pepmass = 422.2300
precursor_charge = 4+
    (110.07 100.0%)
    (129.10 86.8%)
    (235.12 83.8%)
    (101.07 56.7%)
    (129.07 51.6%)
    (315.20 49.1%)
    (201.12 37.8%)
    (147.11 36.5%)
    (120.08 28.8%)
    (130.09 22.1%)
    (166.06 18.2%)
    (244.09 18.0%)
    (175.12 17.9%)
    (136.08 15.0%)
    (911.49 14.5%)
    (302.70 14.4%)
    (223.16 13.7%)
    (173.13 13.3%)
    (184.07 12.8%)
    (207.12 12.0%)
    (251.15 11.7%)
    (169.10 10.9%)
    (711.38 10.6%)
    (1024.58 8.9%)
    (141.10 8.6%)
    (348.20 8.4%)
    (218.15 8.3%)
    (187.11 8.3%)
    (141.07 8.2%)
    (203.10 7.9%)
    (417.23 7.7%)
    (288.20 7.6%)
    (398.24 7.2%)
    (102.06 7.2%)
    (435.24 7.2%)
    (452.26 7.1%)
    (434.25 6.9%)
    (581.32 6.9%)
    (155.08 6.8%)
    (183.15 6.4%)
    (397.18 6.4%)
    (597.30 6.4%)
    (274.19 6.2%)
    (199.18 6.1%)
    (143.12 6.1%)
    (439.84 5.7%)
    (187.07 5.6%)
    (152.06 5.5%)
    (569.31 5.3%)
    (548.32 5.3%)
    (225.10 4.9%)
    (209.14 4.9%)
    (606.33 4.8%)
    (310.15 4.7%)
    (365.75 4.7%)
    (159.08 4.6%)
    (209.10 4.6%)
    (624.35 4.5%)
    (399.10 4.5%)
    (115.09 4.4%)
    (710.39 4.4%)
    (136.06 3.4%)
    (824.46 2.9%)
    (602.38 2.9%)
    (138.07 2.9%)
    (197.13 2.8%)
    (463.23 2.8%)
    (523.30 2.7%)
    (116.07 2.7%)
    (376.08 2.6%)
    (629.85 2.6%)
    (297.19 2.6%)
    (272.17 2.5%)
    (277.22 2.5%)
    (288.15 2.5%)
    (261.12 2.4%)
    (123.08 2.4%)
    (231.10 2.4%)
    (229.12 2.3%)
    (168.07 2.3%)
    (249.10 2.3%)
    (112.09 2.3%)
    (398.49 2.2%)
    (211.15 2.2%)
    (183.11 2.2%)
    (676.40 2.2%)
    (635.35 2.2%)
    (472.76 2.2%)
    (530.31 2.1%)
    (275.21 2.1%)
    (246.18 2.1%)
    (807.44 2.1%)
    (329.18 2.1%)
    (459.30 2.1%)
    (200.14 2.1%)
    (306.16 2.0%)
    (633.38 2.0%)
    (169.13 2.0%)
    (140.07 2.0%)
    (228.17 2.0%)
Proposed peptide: AGADIPHISLSTAHPAK (prob. 99%)
Modifications: none; Molecular formula: C74H120N22O23; Theoretical neutral mass: 1684.8897 Da; Error: +0.7 ppm; Intensity explained: 70%; Bonds covered: 13 of 16; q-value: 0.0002; Order not fixed by the main ion series: A1-G2, A3-I5
Assigned peaks: 110.07 (imm(H)), 129.10 (y1-H2O), 235.12 (PH internal), 101.07 (a2), 129.07 (b2), 315.20 (y3), 201.12 (y2-NH3), 147.11 (y1), 130.09 (y1-NH3), 244.09 (GAD internal), 911.49 (y9), 223.16 (HI-CO internal), 207.12 (PH-CO internal), 251.15 (HI internal), 169.10 (PA internal), 711.38 (y7), 1024.58 (y10), 141.10 (PA-CO internal), 348.20 (IPH internal), 218.15 (y2), 435.24 (y4-NH3), 452.26 (y4), 434.25 (y4-H2O), 581.32 (y11++), 183.15 (IP-CO internal), 397.18 (STAH internal), 187.07 (AD internal), 548.32 (PHISL internal), 310.15 (TAH internal), 159.08 (AD-CO internal), 209.10 (AH internal), 624.35 (y6), 824.46 (y8), 463.23 (DIPH internal), 523.30 (y5), 629.85 (y12++), 297.19 (y3-H2O), 229.12 (DI internal), 211.15 (IP internal), 635.35 (PHISLS internal), 807.44 (y8-NH3), 200.14 (y2-H2O), 306.16 (AHP internal)

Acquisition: The specimen is from Neurospora crassa. Conditions of this sample: strain: FGSC 2489; genotype: wild type; medium: Vogel's salts, pre-grown on 2% sucrose; treatment: glucomannodextrins; dose: 2 mM; time: 2 minute; extract: IMAC phosphopeptide enrichment. Proteins were proteolysed with trypsin. Mass spectrometer used: Q Exactive.